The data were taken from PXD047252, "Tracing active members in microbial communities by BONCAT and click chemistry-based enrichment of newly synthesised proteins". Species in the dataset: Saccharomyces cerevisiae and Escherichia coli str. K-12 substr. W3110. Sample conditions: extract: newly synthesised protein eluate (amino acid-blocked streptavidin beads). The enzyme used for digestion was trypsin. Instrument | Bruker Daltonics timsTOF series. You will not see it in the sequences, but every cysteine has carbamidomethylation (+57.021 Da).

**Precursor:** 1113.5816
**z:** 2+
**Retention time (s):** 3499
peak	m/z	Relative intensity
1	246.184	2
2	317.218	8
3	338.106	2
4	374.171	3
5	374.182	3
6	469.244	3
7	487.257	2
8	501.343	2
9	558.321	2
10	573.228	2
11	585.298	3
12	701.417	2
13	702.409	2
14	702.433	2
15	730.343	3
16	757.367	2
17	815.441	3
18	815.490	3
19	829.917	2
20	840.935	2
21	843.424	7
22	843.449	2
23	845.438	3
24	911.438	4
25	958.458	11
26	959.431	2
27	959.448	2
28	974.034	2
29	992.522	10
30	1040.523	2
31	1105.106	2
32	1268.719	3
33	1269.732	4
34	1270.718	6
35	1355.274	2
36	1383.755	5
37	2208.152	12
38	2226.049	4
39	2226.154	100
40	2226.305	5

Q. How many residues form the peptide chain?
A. 21 residues in total.

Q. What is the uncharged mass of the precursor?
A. Neutral mass: 2225.149 Da; formula: (m/z − 1.00728) × 2.

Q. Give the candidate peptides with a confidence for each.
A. EMLIADGIDPNELLNSLAAVK
Conf.: near certain

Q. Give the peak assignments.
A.
m/z 246.184: y2
m/z 317.218: y3
m/z 374.171: b3
m/z 469.244: b4-H2O
m/z 487.257: b4
m/z 501.343: y5
m/z 702.409: y7
m/z 730.343: b7
m/z 815.490: y8
m/z 843.424: b8
m/z 958.458: b9
m/z 1268.719: y12
m/z 1269.732: y12 iso1
m/z 1383.755: y13
m/z 2226.154: precursor

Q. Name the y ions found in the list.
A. y2, y3, y5, y7, y8, y12 and y13.

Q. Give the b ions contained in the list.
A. b3, b4, b7, b8 and b9.